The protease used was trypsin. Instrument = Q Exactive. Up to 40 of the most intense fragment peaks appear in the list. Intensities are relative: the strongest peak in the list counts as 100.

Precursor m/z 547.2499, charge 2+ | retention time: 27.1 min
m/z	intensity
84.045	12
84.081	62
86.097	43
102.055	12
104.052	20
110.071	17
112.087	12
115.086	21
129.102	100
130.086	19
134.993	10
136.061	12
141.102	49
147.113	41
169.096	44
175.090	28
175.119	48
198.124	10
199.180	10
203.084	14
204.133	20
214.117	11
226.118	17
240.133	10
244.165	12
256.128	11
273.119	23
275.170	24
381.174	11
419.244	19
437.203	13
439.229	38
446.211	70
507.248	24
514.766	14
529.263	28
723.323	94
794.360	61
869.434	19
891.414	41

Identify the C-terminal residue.
That is arginine (R).

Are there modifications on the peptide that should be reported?
No reportable modification.

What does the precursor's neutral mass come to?
Mass (neutral) 1092.485 Da, computed as (m/z − 1.00728) × 2.

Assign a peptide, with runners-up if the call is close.
MAPASESSASR
Confidence: secure

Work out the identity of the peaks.
immonium E-H2O = 84.045, immonium E = 102.055, immonium M = 104.052, immonium R-NH3 = 112.087, a2 = 175.090, y1 = 175.119, b2 = 203.084, int. APA = 240.133, int. PAS = 256.128, y9-H2O++ = 437.203, y9++ = 446.211, y5 = 507.248, y7 = 723.323, y8 = 794.360, y9 = 891.414